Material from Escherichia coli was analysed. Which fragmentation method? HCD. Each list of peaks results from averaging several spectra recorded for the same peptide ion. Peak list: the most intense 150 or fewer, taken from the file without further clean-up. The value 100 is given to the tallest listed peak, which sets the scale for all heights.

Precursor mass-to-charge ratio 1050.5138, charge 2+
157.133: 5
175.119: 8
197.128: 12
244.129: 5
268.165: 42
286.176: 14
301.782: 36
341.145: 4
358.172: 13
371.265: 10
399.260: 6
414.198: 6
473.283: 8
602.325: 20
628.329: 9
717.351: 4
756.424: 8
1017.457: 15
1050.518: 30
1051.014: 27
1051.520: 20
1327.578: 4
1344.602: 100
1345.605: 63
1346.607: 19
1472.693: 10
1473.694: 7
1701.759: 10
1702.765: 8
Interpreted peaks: y1 +R (175.119); y4 +ALN (473.283); y5 +E (602.325); y6 +D (717.351); y9 +GNE (1017.457); y12 +PTE (1344.602); y13 +K (1472.693); y15 +ND (1701.759); b3 +LTA (286.176); b4 +I (399.260); b6 +ND (628.329); b7 +K (756.424); y12-17 (1327.578); b2-18 (197.128); b3-18 (268.165); a4 (371.265); parent(2+) (1050.518); internal-DK (244.129); internal-NDK (358.172); internal-AIND (414.198); parent(2+) isotope (1051.014); parent(2+) 2nd isotope (1051.520); y12 isotope (1345.605); y12 2nd isotope (1346.607); y13 isotope (1473.694); y15 isotope (1702.765)
Top hit: LTAINDKPTEGNEDEALNR (99%)
Calculated monoisotopic mass: 2099.0131 Da | Intensity explained: 91% | Protein match: Uncharacterized ABC transporter permease YbbP (ybbP, P77504) | Location: 527-545 | Species: Escherichia coli